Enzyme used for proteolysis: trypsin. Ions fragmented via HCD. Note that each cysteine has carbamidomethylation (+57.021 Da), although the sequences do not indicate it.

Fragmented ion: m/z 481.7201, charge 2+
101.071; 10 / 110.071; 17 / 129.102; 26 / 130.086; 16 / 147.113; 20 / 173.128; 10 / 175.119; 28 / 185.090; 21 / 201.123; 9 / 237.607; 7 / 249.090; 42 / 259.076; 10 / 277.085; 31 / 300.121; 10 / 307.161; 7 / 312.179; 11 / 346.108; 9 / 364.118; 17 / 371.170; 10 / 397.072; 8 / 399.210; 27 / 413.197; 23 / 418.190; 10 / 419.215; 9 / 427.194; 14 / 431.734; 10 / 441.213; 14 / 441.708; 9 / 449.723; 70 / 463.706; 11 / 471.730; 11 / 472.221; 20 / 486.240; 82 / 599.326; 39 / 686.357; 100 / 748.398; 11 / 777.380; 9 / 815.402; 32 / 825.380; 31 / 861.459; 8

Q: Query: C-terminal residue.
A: Arginine (R).

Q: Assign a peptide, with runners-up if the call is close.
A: {"M[Oxidation]ESLSSHR": 0.99}

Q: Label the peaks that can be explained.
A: 175.12 [y(1)]; 312.18 [y(2)]; 399.21 [y(3)]; 486.24 [y(4)]; 599.33 [y(5)]; 686.36 [y(6)]; 815.40 [y(7)]; 277.09 [b(2)]; 364.12 [b(3)]; 259.08 [b(2)-H2O]; 300.12 [b(3)-CH4SO]; 346.11 [b(3)-H2O]; 249.09 [a(2)]; 449.72 [prec-CH4SO++]; 173.13 [int(SL-CO)]; 201.12 [int(SL)]; 110.07 [immonium H]

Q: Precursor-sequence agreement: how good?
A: From the calculated m/z, 481.7216, an error of -3.2 ppm follows.